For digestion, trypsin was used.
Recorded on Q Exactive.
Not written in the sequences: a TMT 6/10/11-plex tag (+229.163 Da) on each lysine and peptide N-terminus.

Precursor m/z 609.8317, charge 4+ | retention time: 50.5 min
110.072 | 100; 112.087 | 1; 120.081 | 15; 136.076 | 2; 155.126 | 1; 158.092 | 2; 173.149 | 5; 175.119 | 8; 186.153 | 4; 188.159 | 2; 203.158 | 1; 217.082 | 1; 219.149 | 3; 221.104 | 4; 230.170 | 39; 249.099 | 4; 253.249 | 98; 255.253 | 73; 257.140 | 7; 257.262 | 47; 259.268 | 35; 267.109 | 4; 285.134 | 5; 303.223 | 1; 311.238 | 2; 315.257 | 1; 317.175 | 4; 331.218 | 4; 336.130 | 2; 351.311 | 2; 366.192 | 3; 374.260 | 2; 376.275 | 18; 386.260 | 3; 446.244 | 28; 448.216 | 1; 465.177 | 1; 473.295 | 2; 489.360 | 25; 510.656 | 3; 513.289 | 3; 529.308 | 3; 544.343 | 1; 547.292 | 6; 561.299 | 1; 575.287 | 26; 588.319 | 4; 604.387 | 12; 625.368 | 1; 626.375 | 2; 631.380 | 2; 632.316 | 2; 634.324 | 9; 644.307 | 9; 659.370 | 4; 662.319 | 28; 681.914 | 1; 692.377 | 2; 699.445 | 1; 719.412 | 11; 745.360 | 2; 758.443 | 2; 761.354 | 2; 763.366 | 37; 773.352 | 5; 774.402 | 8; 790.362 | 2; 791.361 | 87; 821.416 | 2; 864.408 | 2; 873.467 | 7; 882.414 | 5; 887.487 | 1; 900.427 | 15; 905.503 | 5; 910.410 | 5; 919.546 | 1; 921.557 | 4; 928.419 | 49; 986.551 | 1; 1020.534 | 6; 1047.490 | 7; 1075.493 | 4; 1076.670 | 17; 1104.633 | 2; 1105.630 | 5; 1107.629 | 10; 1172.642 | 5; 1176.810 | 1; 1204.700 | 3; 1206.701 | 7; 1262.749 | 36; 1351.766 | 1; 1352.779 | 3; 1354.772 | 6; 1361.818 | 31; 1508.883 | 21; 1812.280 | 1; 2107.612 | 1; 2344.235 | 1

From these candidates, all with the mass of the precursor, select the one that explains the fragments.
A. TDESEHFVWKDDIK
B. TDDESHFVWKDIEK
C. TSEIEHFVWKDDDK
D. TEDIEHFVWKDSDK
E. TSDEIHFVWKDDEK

A, that is, TDESEHFVWKDDIK. How many b and y ions does each candidate match? 15 for A, 3 for B, 3 for C, 3 for D and 3 for E.

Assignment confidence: near certain, 99%
Fragment matches:
- y1, 376.275
- y2, 489.360
- y3, 604.387
- y4, 719.412
- y5, 1076.670
- y6, 1262.749
- y7, 1361.818
- y8, 1508.883
- b1, 331.218
- b2, 446.244
- b3, 575.287
- b4, 662.319
- b5, 791.361
- b6, 928.419
- b7, 1075.493
- b4-H2O, 644.307
- b5-H2O, 773.352
- b6-H2O, 910.410
- a1, 303.223
- a3, 547.292
- a4, 634.324
- a5, 763.366
- a6, 900.427
- a7, 1047.490
- int ES, 217.082
- int EH-H2O, 249.099
- int HF-CO, 257.140
- int EH, 267.109
- int HF, 285.134
- int KD, 473.295
- int WK, 544.343
- int KDD, 588.319
- int WKD, 659.370
- int VWKD, 758.443
- int WKDD, 774.402
- H immonium, 110.072
- F immonium, 120.081
- intact tag, 230.170